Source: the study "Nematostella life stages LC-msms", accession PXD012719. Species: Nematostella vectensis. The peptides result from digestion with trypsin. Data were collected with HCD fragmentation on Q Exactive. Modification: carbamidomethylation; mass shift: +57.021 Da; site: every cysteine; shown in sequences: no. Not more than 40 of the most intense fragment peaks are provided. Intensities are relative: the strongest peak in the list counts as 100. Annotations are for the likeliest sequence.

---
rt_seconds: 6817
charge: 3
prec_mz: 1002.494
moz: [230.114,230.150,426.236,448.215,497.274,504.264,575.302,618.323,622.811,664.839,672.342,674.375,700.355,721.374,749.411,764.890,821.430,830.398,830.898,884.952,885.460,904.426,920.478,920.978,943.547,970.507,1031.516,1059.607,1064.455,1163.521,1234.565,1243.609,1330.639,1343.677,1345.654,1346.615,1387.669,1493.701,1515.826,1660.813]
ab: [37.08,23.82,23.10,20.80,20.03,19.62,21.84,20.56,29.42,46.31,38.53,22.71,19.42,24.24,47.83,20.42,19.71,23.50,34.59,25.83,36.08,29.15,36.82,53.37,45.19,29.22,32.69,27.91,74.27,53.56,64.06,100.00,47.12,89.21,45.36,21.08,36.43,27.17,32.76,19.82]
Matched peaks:
mz,ion
230.11,b2
448.22,y4
618.32,y6
664.84,b12++
721.37,b13++
830.90,y16-NH3++
1031.52,y10
1243.61,y12
1330.64,y13
1493.70,y14
1660.81,y16-NH3
Rank 1: TQISGEKQEVIDLAYSPDGGWLAVASDR
Certainty: 90%
Runners-up: n/a
Share of listed intensity explained: 28% | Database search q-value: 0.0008 | Source protein: Actin-interacting protein 1 (NEMVEDRAFT_v1g164461, A7RZB4) | Protein positions: 483-510 | Precursor neutral mass: 3004.460 Da | Residues the ladder does not order: T1-Q2, I3-D12, P17-D18, G19-L22, A23-V24, A25-R28